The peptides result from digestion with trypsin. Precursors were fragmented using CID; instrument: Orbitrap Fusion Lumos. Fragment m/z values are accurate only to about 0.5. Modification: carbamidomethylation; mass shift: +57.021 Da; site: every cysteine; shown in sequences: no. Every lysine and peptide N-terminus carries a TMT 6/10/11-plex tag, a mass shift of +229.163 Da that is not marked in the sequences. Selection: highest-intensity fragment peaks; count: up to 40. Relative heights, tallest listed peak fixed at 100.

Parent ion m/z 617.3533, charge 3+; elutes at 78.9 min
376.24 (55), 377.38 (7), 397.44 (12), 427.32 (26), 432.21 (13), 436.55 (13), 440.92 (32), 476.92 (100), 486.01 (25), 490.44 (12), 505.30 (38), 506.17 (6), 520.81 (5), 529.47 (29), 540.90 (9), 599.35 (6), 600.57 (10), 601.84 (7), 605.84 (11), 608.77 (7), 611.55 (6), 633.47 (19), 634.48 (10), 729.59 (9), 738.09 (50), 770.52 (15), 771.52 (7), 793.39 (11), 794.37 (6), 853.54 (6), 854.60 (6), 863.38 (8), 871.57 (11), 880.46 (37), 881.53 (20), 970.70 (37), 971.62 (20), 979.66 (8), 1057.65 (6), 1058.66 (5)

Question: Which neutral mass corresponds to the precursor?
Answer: 1849.038 Da, from (m/z − 1.00728) × 3.

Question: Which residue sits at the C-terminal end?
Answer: K, that is, lysine.

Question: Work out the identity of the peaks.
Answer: 376.24 = y1 | 377.38 = y1 13C | 397.44 = y4++ | 427.32 = b6-H2O++ | 436.55 = b6++ | 440.92 = y5++ | 476.92 = b7-H2O++ | 486.01 = b7++ | 490.44 = y6++ | 505.30 = y2 | 506.17 = y2 13C | 529.47 = b8++ | 540.90 = y7++ | 600.57 = b9-H2O++ | 611.55 = parent-H2O+++ | 633.47 = y3 | 634.48 = y3 13C | 738.09 = b11++ | 770.52 = b5 | 771.52 = b5 13C | 793.39 = y4 | 794.37 = y4 13C | 853.54 = b6-H2O | 863.38 = y5-NH3 | 871.57 = b6 | 880.46 = y5 | 881.53 = y5 13C | 970.70 = b7 | 971.62 = b7 13C | 979.66 = y6 | 1057.65 = b8 | 1058.66 = b8 13C

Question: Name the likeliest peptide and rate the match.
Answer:
  VLTNITVSCQEK, 99%

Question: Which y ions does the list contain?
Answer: y1, y2, y3, y4, y5, y6 and y7.

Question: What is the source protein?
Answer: Integrator complex subunit 7 (INTS7, Q9NVH2), residues 366 to 377.